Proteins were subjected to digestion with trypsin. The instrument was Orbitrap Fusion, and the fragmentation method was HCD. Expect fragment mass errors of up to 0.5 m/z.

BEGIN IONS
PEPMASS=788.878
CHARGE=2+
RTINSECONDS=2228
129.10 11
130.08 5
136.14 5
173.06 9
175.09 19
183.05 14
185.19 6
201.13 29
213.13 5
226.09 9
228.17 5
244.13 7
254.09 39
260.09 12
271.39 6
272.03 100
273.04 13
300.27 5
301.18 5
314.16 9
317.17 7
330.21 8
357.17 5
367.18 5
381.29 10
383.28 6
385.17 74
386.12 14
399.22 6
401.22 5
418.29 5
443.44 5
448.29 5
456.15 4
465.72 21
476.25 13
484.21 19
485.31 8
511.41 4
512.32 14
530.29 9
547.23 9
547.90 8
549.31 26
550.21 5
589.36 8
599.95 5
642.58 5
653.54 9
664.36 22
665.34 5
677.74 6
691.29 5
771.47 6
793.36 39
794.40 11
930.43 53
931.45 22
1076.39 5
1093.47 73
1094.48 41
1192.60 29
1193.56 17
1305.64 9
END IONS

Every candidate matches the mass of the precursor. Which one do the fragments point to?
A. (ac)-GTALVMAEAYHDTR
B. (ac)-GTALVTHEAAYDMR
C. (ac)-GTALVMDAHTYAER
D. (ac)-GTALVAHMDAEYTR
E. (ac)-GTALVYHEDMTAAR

Answer: E

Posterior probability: 99%
Ion assignments: 272.03 -> b3, 385.17 -> b4, 1093.47 -> y9, 930.43 -> y8, 1094.48 -> y9 isotope, 254.09 -> b3-18, 793.36 -> y7, 1192.60 -> y10, 201.13 -> b2, 549.31 -> y5, 664.36 -> y6, 931.45 -> y8 isotope, 465.72 -> y8^2+, 484.21 -> b5, 175.09 -> y1, 1193.56 -> y10 isotope, 183.05 -> b2-18, 386.12 -> b4 isotope, 794.40 -> y7 isotope, 1305.64 -> y11, 173.06 -> a2, 653.54 -> y11^2+, 547.23 -> y9^2+, 485.31 -> b5 isotope, 317.17 -> y3, 244.13 -> a3, 228.17 -> y2-18, 300.27 -> y3-17, 550.21 -> y5 isotope, 357.17 -> a4, 665.34 -> y6 isotope, 401.22 -> y4-17, 418.29 -> y4, 136.14 -> imm Y, 1076.39 -> y9-17, 367.18 -> b4-18